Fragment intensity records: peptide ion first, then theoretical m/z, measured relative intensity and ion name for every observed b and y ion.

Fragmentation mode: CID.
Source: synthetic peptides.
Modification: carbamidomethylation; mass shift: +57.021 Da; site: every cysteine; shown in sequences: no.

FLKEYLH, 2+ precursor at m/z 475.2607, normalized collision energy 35
156.077[35] y1
261.160[16] b2
269.161[5] y2
345.184[48] y5^2
389.255[3] b3
401.727[23] y6^2
432.224[12] y3
518.297[8] b4
561.267[35] y4
681.361[4] b5
689.362[100] y5
794.445[44] b6
802.446[7] y6

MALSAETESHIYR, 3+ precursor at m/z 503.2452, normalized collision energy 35
175.119[5] y1
203.085[8] b2
316.169[5] b3
338.182[2] y2
403.201[2] b4
453.227[3] y7^2
517.749[4] y8^2
553.267[13] y9^2
588.325[2] y4
596.783[46] y10^2
653.325[100] y11^2
688.844[46] y12^2

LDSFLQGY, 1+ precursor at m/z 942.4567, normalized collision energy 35
316.150[2] b3
367.161[18] y3
463.219[30] b4
480.245[16] y4
576.303[34] b5
627.314[6] y5
704.361[100] b6
714.346[11] y6
761.383[51] b7
829.373[2] y7

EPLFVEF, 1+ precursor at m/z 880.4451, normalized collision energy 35
295.129[3] y2
340.187[5] b3
394.197[5] y3
487.255[30] b4
541.266[22] y4
586.324[100] b5
654.350[8] y5
715.366[97] b6
751.403[5] y6

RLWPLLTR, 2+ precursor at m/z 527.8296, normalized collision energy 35
175.119[44] y1
251.671[2] y4^2
270.192[8] b2
276.167[7] y2
277.166[78] b4^2
300.197[4] y5^2
333.708[2] b5^2
389.251[10] y3
390.250[3] b6^2
393.237[4] y6^2
440.774[5] b7^2
456.272[42] b3
502.335[7] y4
553.325[3] b4
599.388[70] y5
666.409[55] b5
779.493[100] b6
785.467[72] y6
880.540[77] b7
898.551[97] y7

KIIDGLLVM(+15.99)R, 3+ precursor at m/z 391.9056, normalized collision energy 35
175.119[3] y1
211.115[19] y3^2
267.657[60] y4^2
320.705[10] b6^2
322.154[26] y2
324.199[2] y5^2
352.710[1] y6^2
355.270[1] b3
377.247[44] b7^2
421.223[100] y3
426.781[22] b8^2
466.765[1] y8^2
470.297[1] b4
500.299[5] b9^2
523.307[2] y9^2
527.319[19] b5
534.307[34] y4
640.403[75] b6
753.487[15] b7

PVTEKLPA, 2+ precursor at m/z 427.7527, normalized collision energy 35
187.108[36] y2
197.128[32] b2
279.168[1] y5^2
298.176[7] b3
300.192[12] y3
334.703[4] b6^2
379.226[4] y7^2
383.229[100] b7^2
428.287[1] y4
555.314[11] b5
557.329[8] y5
658.377[94] y6
668.398[35] b6
757.445[7] y7
765.451[10] b7

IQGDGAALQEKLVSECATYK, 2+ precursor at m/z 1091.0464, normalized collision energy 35
411.224[5] y3
414.198[2] b4
482.261[5] y4
542.257[2] b6
599.810[1] y10^2
612.833[1] b12^2
613.294[4] b7
642.292[16] y5
726.378[5] b8
770.404[1] b15^2
771.334[8] y6
784.903[2] y13^2
820.422[4] y14^2
854.437[5] b9
855.940[3] y15^2
858.366[57] y7
884.451[100] y16^2
885.938[7] b17^2
936.462[2] b18^2
941.964[4] y17^2
957.435[28] y8
970.475[48] y18^2
983.479[10] b10
1017.994[4] b19^2
1034.504[6] y19^2
1070.519[25] y9
1111.574[4] b11
1198.614[23] y10
1224.658[14] b12
1323.727[37] b13
1327.656[22] y11
1410.759[5] b14
1455.715[21] y12
1539.801[10] b15
1568.799[17] y13
1639.836[12] y14
1699.832[2] b16
1710.873[1] y15
1767.895[4] y16
1770.869[4] b17
1871.917[3] b18
1939.943[3] y18

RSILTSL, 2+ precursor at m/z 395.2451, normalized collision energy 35
132.102[23] y1
219.134[62] y2
320.182[54] y3
329.698[8] b6^2
357.224[6] b3
433.266[6] y4
470.309[50] b4
571.356[100] b5
658.388[96] b6

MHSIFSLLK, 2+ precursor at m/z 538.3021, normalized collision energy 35
260.197[2] y2
269.107[61] b2
356.139[7] b3
460.313[4] y4
469.223[1] b4
472.782[43] y8^2
607.381[9] y5
616.291[2] b5
720.465[16] y6
807.497[100] y7
816.407[3] b7
929.491[5] b8
944.556[8] y8

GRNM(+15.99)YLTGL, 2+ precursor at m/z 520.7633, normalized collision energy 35
189.123[33] y2
214.130[1] b2
290.171[50] y3
376.181[2] b6^2
403.255[10] y4
426.705[25] b7^2
455.216[53] b8^2
475.208[7] b4
566.318[5] y5
638.271[16] b5
751.356[100] b6
827.397[2] y7
852.403[80] b7
909.425[14] b8

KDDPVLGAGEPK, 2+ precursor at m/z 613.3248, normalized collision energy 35
244.166[24] y2
359.156[50] b3
430.230[5] y4
501.267[2] y5
540.272[2] b11^2
555.277[4] b5
558.288[18] y6
668.361[8] b6
671.372[9] y7
725.383[2] b7
770.441[2] y8
796.420[4] b8
853.441[1] b9
867.493[100] y9
982.520[58] y10
1097.547[26] y11